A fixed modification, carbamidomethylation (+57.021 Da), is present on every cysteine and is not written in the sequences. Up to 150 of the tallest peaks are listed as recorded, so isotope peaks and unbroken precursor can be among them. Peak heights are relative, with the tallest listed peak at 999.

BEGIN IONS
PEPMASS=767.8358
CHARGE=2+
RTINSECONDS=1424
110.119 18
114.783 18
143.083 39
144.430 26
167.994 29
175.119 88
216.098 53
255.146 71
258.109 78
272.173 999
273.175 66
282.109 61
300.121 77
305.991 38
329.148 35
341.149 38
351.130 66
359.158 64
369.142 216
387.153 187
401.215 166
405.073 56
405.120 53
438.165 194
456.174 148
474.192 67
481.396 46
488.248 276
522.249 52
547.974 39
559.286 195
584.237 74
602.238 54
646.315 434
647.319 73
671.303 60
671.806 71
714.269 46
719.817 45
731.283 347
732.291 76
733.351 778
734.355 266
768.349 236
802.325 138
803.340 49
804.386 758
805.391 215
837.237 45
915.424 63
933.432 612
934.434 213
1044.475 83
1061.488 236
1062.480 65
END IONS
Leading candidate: [Gln->pyro-Glu]-QSTSSQEASSASEPR
ID confidence: near certain
Also possible: none in contention
Mods: cyclisation to pyroglutamate on the N-terminus
Monoisotopic mass: 1533.6543 Da
Source protein: Protein cordon-bleu (COBL, O75128)
Fragment annotation: 175.119 (y1), 272.173 (y2), 401.215 (y3), 488.248 (y4), 559.286 (y5), 646.315 (y6), 733.351 (y7), 804.386 (y8), 933.432 (y9), 1061.488 (y10), 300.121 (b3), 387.153 (b4), 602.238 (b6), 731.283 (b7), 802.325 (b8), 255.146 (y2-NH3), 915.424 (y9-H2O), 1044.475 (y10-NH3), 522.249 (y10-H2O^2), 282.109 (b3-H2O), 369.142 (b4-H2O), 456.174 (b5-H2O), 584.237 (b6-H2O), 714.269 (b7-NH3), 359.158 (a4), 216.098 (int. SQ), 258.109 (int. QE), 329.148 (int. QEA), 273.175 (y2 M+1), 647.319 (y6 M+1), 732.291 (b7 M+1), 734.355 (y7 M+1), 805.391 (y8 M+1), 934.434 (y9 M+1)

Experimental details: This one is from Homo sapiens. Peptides were generated by digestion with trypsin. Ions fragmented via HCD.